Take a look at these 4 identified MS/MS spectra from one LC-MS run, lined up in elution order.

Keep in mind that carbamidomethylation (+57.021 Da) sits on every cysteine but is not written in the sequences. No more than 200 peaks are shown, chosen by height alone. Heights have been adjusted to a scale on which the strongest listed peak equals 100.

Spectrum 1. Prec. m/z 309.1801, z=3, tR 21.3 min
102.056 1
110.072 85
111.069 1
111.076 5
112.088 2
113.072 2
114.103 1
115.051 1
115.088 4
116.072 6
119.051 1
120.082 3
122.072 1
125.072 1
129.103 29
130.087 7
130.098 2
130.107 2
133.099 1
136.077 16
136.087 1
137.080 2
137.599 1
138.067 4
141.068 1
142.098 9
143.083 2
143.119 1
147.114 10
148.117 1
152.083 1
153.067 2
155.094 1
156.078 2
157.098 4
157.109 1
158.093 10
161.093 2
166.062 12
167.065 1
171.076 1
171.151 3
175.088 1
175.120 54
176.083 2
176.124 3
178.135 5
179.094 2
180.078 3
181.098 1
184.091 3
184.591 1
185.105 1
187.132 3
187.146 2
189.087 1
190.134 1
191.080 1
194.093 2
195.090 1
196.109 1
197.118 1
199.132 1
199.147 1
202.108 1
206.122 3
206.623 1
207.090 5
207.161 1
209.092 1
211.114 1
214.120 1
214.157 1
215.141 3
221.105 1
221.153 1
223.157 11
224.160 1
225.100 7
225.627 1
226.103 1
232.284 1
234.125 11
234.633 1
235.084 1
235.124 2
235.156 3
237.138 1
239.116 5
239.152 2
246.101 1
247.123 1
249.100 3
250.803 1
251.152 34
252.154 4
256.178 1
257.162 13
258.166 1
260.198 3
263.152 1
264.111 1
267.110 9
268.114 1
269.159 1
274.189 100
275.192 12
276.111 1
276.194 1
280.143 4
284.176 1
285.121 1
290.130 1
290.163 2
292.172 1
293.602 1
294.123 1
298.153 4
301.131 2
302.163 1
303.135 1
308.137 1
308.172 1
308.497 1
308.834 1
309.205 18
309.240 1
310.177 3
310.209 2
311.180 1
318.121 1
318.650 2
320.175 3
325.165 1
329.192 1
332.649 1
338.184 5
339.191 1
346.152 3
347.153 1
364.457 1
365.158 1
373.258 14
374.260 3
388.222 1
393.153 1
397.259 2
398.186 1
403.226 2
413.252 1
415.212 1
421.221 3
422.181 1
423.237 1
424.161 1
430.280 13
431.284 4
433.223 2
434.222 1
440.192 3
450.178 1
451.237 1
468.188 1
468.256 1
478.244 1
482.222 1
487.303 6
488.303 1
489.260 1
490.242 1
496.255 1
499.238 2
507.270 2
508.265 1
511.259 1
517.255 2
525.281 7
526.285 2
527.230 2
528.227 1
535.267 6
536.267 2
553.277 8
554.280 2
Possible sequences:
1. LHSTGGVVR (confident)
Modified residues: none
Molecular formula: C39H68N14O12
Theoretical neutral mass: 924.5141 Da
From protein: DNA-directed RNA polymerase (RPO41, A0A1D8PCA4)
Protein positions: 483-491
Fragment ions:
- 110.072: imm H
- 111.076: imm H isotope
- 112.088: imm R-NH3
- 115.051: internal-GG
- 129.103: internal-GV-CO
- 130.107: internal-GV-CO isotope
- 137.599: y2++
- 157.098: internal-GV
- 157.109: y1-H2O
- 158.093: y1-NH3
- 161.093: internal-ST-CO
- 171.076: internal-ST-H2O
- 171.151: internal-VV-CO
- 175.120: y1
- 176.124: y1 isotope
- 187.132: y3++
- 189.087: internal-ST
- 199.147: internal-VV
- 207.090: internal-HS-H2O
- 211.114: b4-H2O++
- 214.120: internal-GGV
- 223.157: a2
- 224.160: a2 isotope
- 225.100: internal-HS
- 226.103: internal-HS isotope
- 251.152: b2
- 252.154: b2 isotope
- 256.178: y2-H2O
- 257.162: y2-NH3
- 258.166: y2-NH3 isotope
- 274.189: y2
- 275.192: y2 isotope
- 276.194: y2 2nd isotope
- 320.175: b3-H2O
- 329.192: y7-H2O++
- 338.184: b3
- 339.191: b3 isotope
- 373.258: y3
- 374.260: y3 isotope
- 413.252: y4-NH3
- 421.221: b4-H2O
- 430.280: y4
- 431.284: y4 isotope
- 468.256: a5
- 478.244: b5-H2O
- 487.303: y5
- 488.303: y5 isotope
- 496.255: b5
- 525.281: a6
- 526.285: a6 isotope
- 535.267: b6-H2O
- 536.267: b6-H2O isotope
- 553.277: b6
- 554.280: b6 isotope

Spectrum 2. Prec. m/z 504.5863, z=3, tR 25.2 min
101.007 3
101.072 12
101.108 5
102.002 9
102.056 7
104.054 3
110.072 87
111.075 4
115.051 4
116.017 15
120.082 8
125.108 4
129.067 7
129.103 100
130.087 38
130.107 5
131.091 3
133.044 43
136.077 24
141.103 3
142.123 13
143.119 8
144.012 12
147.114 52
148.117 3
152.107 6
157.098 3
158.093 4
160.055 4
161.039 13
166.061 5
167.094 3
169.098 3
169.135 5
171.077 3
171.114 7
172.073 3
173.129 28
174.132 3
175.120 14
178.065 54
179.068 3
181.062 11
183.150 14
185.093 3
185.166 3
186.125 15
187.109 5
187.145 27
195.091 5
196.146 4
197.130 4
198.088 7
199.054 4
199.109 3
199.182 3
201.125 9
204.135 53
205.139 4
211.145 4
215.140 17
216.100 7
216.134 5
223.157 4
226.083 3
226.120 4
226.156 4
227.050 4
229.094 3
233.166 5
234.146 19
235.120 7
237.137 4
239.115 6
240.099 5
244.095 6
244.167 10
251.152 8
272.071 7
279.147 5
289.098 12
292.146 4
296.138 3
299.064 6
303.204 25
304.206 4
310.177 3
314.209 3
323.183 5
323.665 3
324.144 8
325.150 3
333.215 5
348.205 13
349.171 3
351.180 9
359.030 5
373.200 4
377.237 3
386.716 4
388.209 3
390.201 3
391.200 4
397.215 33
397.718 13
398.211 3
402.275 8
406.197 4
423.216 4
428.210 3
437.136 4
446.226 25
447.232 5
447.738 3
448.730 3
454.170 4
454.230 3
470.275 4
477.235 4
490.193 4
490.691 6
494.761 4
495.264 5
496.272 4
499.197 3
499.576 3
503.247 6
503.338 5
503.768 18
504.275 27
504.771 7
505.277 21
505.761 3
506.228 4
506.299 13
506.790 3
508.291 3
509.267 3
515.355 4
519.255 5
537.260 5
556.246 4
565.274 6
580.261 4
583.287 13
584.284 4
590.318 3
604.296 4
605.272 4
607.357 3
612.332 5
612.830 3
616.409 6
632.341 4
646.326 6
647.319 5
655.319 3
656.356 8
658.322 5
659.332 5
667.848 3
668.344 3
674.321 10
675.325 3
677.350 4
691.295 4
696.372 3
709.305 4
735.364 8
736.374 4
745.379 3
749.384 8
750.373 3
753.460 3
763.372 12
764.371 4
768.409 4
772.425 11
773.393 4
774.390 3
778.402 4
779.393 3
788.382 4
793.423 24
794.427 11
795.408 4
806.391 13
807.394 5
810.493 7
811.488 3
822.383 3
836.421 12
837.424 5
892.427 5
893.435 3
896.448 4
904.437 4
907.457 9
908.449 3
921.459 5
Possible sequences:
1. CQGGNNAGHTIVVGK (confident)
Modified residues: only the fixed ones
Molecular formula: C61H102N22O21S
Theoretical neutral mass: 1510.7311 Da
From protein: Adenylosuccinate synthetase (ADE12, P0CH96)
Protein positions: 32-46
Fragment ions:
- 101.072: imm Q
- 101.108: imm K
- 110.072: imm H
- 111.075: imm H isotope
- 129.103: y1-H2O
- 130.087: y1-NH3
- 130.107: y1-H2O isotope
- 131.091: y1-NH3 isotope
- 133.044: a1
- 147.114: y1
- 148.117: y1 isotope
- 152.107: y3++
- 186.125: y2-H2O
- 187.109: y2-NH3
- 204.135: y2
- 205.139: y2 isotope
- 229.094: internal-GGN
- 272.071: b2-NH3
- 289.098: b2
- 296.138: internal-GHT
- 303.204: y3
- 304.206: y3 isotope
- 314.209: internal-TIV
- 377.237: y7++
- 402.275: y4
- 490.193: b10-H2O++
- 490.691: b10-NH3++
- 499.197: b10++
- 515.355: y5
- 605.272: b12++
- 612.332: y13++
- 612.830: y13++ isotope
- 616.409: y6
- 667.848: y14-NH3++
- 668.344: y14-NH3++ isotope
- 674.321: b14-H2O++
- 753.460: y7
- 810.493: y8
Likely co-fragmented peptide: LTPIHPSDK [z=2] - b2 215.140, y3 349.171, y4 446.226, y5 583.287, y6 696.372, y7 793.423

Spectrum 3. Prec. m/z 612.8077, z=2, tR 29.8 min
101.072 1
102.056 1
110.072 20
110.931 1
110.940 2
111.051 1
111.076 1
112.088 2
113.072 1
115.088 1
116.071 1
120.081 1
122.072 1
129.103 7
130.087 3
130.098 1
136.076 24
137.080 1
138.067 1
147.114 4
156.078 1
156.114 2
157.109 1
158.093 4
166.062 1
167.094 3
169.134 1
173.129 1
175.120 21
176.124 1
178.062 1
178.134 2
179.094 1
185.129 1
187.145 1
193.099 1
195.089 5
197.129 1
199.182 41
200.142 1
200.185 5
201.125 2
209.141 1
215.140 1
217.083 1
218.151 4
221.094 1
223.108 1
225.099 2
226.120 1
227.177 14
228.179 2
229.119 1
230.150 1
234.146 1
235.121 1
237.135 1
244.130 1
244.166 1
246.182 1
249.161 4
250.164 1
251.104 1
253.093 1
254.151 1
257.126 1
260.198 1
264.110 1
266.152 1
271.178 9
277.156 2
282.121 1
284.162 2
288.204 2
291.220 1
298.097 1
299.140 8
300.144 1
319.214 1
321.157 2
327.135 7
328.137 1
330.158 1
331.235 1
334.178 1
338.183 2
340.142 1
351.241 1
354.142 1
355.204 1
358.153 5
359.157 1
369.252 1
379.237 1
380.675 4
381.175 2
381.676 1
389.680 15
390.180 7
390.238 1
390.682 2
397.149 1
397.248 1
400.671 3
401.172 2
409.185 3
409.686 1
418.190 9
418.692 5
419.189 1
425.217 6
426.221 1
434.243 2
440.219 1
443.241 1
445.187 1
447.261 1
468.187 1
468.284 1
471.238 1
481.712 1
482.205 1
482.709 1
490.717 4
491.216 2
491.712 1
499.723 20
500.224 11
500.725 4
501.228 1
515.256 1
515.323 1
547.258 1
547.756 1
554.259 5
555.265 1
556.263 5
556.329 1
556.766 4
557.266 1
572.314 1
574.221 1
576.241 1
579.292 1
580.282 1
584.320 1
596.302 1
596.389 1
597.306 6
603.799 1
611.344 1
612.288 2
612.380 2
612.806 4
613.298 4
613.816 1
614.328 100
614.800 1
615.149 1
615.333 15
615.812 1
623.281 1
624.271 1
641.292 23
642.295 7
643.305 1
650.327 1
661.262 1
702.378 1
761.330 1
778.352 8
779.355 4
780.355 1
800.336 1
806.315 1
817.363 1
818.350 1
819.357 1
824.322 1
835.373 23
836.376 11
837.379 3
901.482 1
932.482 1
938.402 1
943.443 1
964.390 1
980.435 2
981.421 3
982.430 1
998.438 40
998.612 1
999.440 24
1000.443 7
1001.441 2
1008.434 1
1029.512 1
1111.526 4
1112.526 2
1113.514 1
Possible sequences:
1. IIYGHSESYR (confident)
Modified residues: none
Molecular formula: C55H81N15O17
Theoretical neutral mass: 1223.5935 Da
From protein: Glycolipid 2-alpha-mannosyltransferase 1 (MNT1, Q00310)
Protein positions: 201-210
Fragment ions:
- 102.056: imm E
- 110.072: imm H
- 112.088: imm R-NH3
- 136.076: imm Y
- 137.080: imm Y isotope
- 157.109: y1-H2O
- 158.093: y1-NH3
- 167.094: internal-GH-CO
- 175.120: y1
- 176.124: y1 isotope
- 193.099: internal-YG-CO
- 195.089: internal-GH
- 199.182: a2
- 200.185: a2 isotope
- 217.083: internal-SE
- 221.094: internal-YG
- 223.108: internal-SY-CO
- 225.099: internal-HS
- 227.177: b2
- 228.179: b2 isotope
- 249.161: internal-IY-CO
- 250.164: internal-IY-CO isotope
- 251.104: internal-SY
- 264.110: internal-GHS-H2O
- 277.156: internal-IY
- 282.121: internal-GHS
- 321.157: y2-NH3
- 334.178: internal-IYG
- 338.183: y2
- 354.142: internal-HSE
- 358.153: internal-YGH
- 359.157: internal-YGH isotope
- 380.675: y6-H2O++
- 381.175: y6-H2O++ isotope
- 381.676: y6-H2O++ 2nd isotope
- 389.680: y6++
- 390.180: y6++ isotope
- 390.238: b3
- 390.682: y6++ 2nd isotope
- 409.185: y7-H2O++
- 409.686: y7-H2O++ isotope
- 418.190: y7++
- 418.692: y7++ isotope
- 425.217: y3
- 426.221: y3 isotope
- 445.187: internal-YGHS
- 447.261: b4
- 471.238: internal-IYGH
- 490.717: y8-H2O++
- 491.216: y8-H2O++ isotope
- 499.723: y8++
- 500.224: y8++ isotope
- 500.725: y8++ 2nd isotope
- 501.228: y8++ 3rd isotope
- 547.258: y9-H2O++
- 547.756: y9-NH3++
- 554.259: y4
- 555.265: y4 isotope
- 556.263: y9++
- 556.329: a5
- 556.766: y9++ isotope
- 557.266: y9++ 2nd isotope
- 584.320: b5
- 603.799: prec-H2O++
- 612.806: prec++
- 623.281: y5-H2O
- 624.271: y5-NH3
- 641.292: y5
- 642.295: y5 isotope
- 761.330: y6-NH3
- 778.352: y6
- 779.355: y6 isotope
- 780.355: y6 2nd isotope
- 817.363: y7-H2O
- 818.350: y7-NH3
- 819.357: y7-NH3 isotope
- 835.373: y7
- 836.376: y7 isotope
- 837.379: y7 2nd isotope
- 980.435: y8-H2O
- 998.438: y8
- 999.440: y8 isotope
- 1000.443: y8 2nd isotope
- 1001.441: y8 3rd isotope
- 1111.526: y9
- 1112.526: y9 isotope

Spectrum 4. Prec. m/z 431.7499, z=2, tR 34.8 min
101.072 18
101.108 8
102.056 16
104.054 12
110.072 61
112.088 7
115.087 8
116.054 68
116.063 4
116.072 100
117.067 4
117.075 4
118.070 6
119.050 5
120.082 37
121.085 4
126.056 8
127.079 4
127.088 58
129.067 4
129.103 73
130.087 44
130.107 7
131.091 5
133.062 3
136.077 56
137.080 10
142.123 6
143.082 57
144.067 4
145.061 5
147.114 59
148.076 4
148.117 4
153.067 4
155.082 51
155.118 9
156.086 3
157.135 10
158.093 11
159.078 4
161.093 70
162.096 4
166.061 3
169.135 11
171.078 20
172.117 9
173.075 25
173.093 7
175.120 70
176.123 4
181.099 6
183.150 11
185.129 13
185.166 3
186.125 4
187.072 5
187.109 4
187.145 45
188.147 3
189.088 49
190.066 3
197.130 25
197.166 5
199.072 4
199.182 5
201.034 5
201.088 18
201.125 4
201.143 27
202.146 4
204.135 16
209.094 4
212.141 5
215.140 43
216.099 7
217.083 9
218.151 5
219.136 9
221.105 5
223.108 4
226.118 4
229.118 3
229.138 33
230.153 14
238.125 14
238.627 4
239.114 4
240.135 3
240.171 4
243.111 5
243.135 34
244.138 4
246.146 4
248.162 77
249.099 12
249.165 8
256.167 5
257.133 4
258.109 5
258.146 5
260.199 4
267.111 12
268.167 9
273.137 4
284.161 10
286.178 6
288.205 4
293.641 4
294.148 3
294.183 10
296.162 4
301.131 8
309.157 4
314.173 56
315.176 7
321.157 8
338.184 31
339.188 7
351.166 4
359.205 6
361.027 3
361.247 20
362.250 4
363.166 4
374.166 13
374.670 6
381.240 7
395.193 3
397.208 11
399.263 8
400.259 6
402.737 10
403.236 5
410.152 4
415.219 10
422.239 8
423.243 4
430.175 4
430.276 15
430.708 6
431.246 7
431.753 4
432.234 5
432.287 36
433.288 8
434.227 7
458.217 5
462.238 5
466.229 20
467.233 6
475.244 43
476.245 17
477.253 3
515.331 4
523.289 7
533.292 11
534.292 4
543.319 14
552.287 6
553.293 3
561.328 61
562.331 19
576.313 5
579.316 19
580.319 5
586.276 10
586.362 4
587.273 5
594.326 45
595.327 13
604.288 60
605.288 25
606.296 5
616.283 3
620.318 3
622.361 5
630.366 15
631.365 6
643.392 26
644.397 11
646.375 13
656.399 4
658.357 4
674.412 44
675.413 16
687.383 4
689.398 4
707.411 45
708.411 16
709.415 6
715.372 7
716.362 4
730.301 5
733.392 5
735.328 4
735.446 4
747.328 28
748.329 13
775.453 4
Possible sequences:
1. STIEAITK (confident)
Modified residues: none
Molecular formula: C37H67N9O14
Theoretical neutral mass: 861.4807 Da
From protein: Dithiol glutaredoxin (TTR1, Q5ABB1)
Protein positions: 50-57
Fragment ions:
- 101.108: imm K
- 102.056: imm E
- 129.103: y1-H2O
- 130.087: y1-NH3
- 130.107: y1-H2O isotope
- 131.091: y1-NH3 isotope
- 147.114: y1
- 148.117: y1 isotope
- 161.093: a2
- 162.096: a2 isotope
- 171.078: b2-H2O
- 189.088: b2
- 230.153: y2-H2O
- 248.162: y2
- 249.165: y2 isotope
- 268.167: internal-AIT-H2O
- 284.161: b3-H2O
- 286.178: internal-AIT
- 296.162: internal-IEA-H2O
- 314.173: internal-IEA
- 315.176: internal-IEA isotope
- 361.247: y3
- 362.250: y3 isotope
- 415.219: internal-TIEA
- 431.753: prec++
- 543.319: y5-H2O
- 561.328: y5
- 562.331: y5 isotope
- 656.399: y6-H2O
- 674.412: y6
- 675.413: y6 isotope
- 775.453: y7

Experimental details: The biological source of the sample is Candida albicans. Protein cleavage by trypsin. The instrument was LTQ Orbitrap Elite, and the fragmentation method was HCD.